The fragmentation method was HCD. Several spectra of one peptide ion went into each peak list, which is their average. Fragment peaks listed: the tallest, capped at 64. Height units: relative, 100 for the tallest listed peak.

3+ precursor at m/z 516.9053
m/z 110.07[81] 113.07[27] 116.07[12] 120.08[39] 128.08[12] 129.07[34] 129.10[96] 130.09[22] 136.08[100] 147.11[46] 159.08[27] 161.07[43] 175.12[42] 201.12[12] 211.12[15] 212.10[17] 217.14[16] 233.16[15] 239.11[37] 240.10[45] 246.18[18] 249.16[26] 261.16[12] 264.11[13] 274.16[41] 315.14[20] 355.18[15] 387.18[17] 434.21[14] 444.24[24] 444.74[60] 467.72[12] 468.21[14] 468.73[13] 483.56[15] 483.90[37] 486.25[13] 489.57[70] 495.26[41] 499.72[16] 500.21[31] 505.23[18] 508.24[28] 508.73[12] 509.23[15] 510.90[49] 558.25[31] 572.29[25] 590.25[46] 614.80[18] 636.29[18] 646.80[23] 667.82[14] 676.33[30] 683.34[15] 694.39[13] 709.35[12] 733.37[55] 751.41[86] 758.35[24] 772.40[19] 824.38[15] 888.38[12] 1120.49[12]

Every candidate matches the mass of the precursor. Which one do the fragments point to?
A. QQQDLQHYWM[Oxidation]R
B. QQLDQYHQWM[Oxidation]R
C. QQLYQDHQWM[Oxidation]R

C

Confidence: confident, 98%
Labelled peaks:
* 110.07 = imm. H
* 136.08 = imm. Y
* 175.12 = y1
* 239.11 = b2-18
* 240.10 = b2-17
* 355.18 = y5-64^2
* 387.18 = y5^2
* 444.24 = y3-64
* 499.72 = y7-18^2
* 500.21 = y7-17^2
* 508.24 = y3
* 508.73 = y7^2
* 510.90 = precursor-18^3
* 558.25 = y8-64^2
* 572.29 = y4-64
* 590.25 = y8^2
* 614.80 = y9-64^2
* 636.29 = y4
* 646.80 = y9^2
* 709.35 = y5-64
* 758.35 = b6-18
* 824.38 = y6-64
* 888.38 = y6